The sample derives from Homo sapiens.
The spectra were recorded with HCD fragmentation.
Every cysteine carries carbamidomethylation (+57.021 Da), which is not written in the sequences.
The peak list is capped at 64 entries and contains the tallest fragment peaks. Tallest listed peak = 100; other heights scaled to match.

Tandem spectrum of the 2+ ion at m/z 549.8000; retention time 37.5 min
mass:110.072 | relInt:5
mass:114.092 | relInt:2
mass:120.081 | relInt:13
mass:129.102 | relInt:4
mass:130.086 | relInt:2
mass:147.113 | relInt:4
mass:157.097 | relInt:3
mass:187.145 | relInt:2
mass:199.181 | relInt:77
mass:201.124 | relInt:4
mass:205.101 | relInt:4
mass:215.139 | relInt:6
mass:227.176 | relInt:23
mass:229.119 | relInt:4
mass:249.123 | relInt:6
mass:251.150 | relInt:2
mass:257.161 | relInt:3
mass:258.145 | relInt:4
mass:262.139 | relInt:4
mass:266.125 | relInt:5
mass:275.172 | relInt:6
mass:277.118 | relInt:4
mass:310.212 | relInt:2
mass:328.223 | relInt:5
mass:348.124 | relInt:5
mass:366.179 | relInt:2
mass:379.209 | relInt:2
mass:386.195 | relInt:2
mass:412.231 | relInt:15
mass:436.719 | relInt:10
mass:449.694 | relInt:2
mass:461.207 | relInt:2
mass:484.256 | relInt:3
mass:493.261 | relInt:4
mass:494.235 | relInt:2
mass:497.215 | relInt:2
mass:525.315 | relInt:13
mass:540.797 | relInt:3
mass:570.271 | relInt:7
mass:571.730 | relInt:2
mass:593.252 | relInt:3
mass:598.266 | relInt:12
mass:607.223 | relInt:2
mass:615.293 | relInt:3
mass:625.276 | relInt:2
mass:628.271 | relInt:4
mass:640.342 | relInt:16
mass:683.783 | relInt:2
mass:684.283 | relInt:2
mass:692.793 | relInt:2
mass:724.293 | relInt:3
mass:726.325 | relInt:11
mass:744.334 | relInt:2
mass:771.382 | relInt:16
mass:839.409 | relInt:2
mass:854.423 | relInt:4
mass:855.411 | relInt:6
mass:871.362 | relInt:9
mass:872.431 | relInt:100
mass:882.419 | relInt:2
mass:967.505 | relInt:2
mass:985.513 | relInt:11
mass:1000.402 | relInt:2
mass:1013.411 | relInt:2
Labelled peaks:
147.113,y1
275.172,y2
412.231,y3
525.315,y4
640.342,y5
771.382,y6
386.195,y6^2
872.431,y7
436.719,y7^2
985.513,y8
493.261,y8^2
227.176,b2
328.223,b3
129.102,y1-18
130.086,y1-17
257.161,y2-18
258.145,y2-17
854.423,y7-18
855.411,y7-17
967.505,y8-18
484.256,y8-18^2
310.212,b3-18
199.181,a2
540.797,p-18^2
187.145,internal-IT-28
201.124,internal-DL-28
215.139,internal-IT
229.119,internal-DL
251.150,internal-LH
266.125,internal-HQ
348.124,internal-TMD
366.179,internal-DLH
379.209,internal-LHQ
461.207,internal-ITMD
494.235,internal-DLHQ
497.215,internal-MDLH
110.072,immonium H
Proposed sequence: LITMDLHQK (uncertain, 45%) or IITMDLHQK (uncertain, 45%)
The sequence fits with Ile and with Leu.
Observed mass: 1097.585 Da